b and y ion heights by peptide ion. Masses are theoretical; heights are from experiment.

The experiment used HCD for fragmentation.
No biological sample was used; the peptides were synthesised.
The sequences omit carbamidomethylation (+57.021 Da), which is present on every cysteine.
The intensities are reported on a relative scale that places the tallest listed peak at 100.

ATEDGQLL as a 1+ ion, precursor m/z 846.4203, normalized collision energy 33
132.102 15 y1
173.092 68 b2
245.186 35 y2
302.135 20 b3
417.162 100 b4
474.183 30 b5
602.242 93 b6
715.326 56 b7

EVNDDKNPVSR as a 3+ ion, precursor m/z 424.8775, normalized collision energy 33
175.119 21 y1
229.118 2 b2
229.640 25 y4^2+
262.151 42 y2
350.709 2 y6^2+
361.219 27 y3
408.222 6 y7^2+
458.272 100 y4
465.736 5 y8^2+
506.241 2 b9^2+
522.757 8 y9^2+
572.315 30 y5
700.410 5 y6
815.437 5 y7
930.464 2 y8

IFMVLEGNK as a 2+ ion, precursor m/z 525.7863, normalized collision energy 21
261.160 56 b2
318.177 5 y3
392.200 14 b3
447.220 8 y4
469.244 4 y8^2+
491.269 9 b4
560.304 21 y5
604.353 3 b5
659.372 27 y6
733.395 2 b6
790.413 100 y7
937.481 21 y8

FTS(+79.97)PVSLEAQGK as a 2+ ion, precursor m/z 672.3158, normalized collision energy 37
147.113 11 y1
204.134 30 y2
249.123 12 b2
332.193 18 y3
403.230 35 y4
416.122 6 b3
464.759 6 y9^2+
532.273 28 y5
645.357 19 y6
732.389 100 y7
831.457 24 y8
928.510 25 y9

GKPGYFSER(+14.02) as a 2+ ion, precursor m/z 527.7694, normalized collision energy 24
186.124 26 b2
189.135 3 y1
405.209 1 y3
435.211 100 y7^2+
499.259 1 y8^2+
552.278 4 y4
715.341 3 y5
772.362 6 y6
866.404 1 b8
869.415 64 y7

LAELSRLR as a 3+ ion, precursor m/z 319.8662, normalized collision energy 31
175.119 17 y1
185.128 3 b2
266.172 3 y4^2+
288.203 6 y2
322.714 24 y5^2+
387.235 31 y6^2+
422.754 100 y7^2+
531.336 3 y4
644.420 3 y5
670.388 2 b6

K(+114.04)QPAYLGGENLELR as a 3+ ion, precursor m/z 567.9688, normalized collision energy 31
175.119 9 y1
270.150 2 b4^2+
288.203 18 y2
322.690 1 y5^2+
351.682 2 b5^2+
371.204 18 b2
408.224 2 b6^2+
415.722 1 y7^2+
417.246 29 y3
436.735 2 b7^2+
444.233 1 y8^2+
500.775 4 y9^2+
530.330 16 y4
539.294 23 b4
644.373 41 y5
666.351 7 y12^2+
702.357 69 b5
773.415 13 y6
815.441 12 b6
830.437 27 y7
872.462 5 b7
887.458 100 y8
929.484 5 b8
1000.542 11 y9
1058.526 2 b9
1163.605 4 y10
1172.569 1 b10
1234.643 1 y11

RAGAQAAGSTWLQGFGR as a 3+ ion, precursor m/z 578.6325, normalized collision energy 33
175.119 15 y1
232.140 18 y2
242.635 10 b5^2+
278.154 25 b6^2+
313.672 17 b7^2+
339.190 2 y6^2+
342.183 7 b8^2+
356.204 7 b4
379.209 8 y3
436.230 79 y4
484.263 30 b5
529.262 3 b11^2+
555.300 60 b6
564.289 100 y5
626.337 22 b7
677.373 87 y6
683.358 36 b8
753.876 15 y15^2+
770.390 18 b9
863.452 53 y7
871.438 50 b10
964.500 11 y8
1051.532 4 y9
1057.517 22 b11
1108.553 20 y10
1170.601 4 b12

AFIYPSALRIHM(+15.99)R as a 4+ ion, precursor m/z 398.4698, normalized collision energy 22
219.113 12 b2
332.197 3 b3
366.206 37 y9^3+
420.561 13 y10^3+
456.763 6 y7^2+
500.279 13 y8^2+
548.806 100 y9^2+
630.338 18 y10^2+

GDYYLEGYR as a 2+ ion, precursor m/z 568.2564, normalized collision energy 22
173.056 8 b2
175.119 7 y1
336.119 46 b3
338.182 5 y2
395.204 40 y3
400.701 4 y6^2+
482.232 44 y7^2+
499.182 20 b4
524.246 68 y4
539.746 2 y8^2+
612.266 18 b5
637.330 100 y5
741.309 10 b6
798.330 2 b7
800.394 62 y6
961.394 1 b8
963.457 14 y7

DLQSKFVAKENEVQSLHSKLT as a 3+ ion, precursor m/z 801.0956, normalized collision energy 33
120.066 13 y1
229.118 100 b2
233.150 25 y2
357.177 85 b3
361.245 45 y3
444.209 48 b4
448.277 57 y4
457.259 4 y8^2+
506.793 4 y9^2+
572.304 29 b5
573.811 22 b10^2+
585.336 52 y5
630.833 17 b11^2+
692.857 5 y12^2+
695.354 21 b12^2+
698.420 13 y6
719.372 52 b6
744.888 12 b13^2+
756.904 10 y13^2+
785.452 36 y7
792.423 17 y14^2+
808.918 4 b14^2+
818.441 44 b7
841.957 10 y15^2+
889.478 39 b8
908.976 5 b16^2+
913.510 29 y8
915.491 26 y16^2+
977.505 12 b17^2+
979.539 12 y17^2+
1012.579 22 y9
1017.573 7 b9
1021.021 7 b18^2+
1023.055 21 y18^2+
1085.069 5 b19^2+
1141.621 10 y10
1146.615 5 b10
1255.664 14 y11
1260.658 6 b11
1384.707 5 y12